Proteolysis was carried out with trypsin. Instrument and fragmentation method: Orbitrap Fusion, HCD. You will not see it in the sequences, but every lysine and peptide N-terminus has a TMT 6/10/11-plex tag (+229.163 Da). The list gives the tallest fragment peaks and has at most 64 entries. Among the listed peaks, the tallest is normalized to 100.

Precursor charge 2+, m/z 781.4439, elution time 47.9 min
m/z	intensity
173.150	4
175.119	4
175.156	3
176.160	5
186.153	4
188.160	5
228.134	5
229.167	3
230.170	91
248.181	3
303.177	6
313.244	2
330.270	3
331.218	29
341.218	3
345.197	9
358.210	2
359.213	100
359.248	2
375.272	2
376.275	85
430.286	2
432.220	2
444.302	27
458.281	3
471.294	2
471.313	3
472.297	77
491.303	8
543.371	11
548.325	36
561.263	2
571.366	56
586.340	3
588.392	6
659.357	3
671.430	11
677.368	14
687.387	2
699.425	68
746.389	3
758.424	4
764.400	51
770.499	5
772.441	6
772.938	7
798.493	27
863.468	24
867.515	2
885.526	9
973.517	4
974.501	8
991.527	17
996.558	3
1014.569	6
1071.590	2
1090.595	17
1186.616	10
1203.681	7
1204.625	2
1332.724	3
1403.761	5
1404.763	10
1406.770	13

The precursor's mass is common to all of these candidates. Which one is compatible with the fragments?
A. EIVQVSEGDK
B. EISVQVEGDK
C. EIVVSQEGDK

EIVQVSEGDK, listed as A.

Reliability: confident, 99%
Marked peaks:
- 228.134: int VQ
- 230.170: cleaved tag
- 331.218: a1
- 341.218: int IVQ
- 359.213: b1
- 359.248: y1-NH3
- 376.275: y1
- 444.302: a2
- 472.297: b2
- 491.303: y2
- 543.371: a3
- 548.325: y3
- 571.366: b3
- 659.357: y4-H2O
- 671.430: a4
- 677.368: y4
- 699.425: b4
- 746.389: y5-H2O
- 764.400: y5
- 770.499: a5
- 772.441: parent-H2O++
- 772.938: parent-NH3++
- 798.493: b5
- 863.468: y6
- 867.515: b6-H2O
- 885.526: b6
- 973.517: y7-H2O
- 974.501: y7-NH3
- 991.527: y7
- 996.558: b7-H2O
- 1014.569: b7
- 1071.590: b8
- 1090.595: y8
- 1186.616: b9
- 1203.681: y9
Likely co-fragmented peptide: DIQTALEEEQR, 2+, precursor 780.91. Ions: y1 175.119, y2 303.177, y3 432.220, b2 458.281, y4 561.263, b3 586.340, b4 687.387, b5 758.424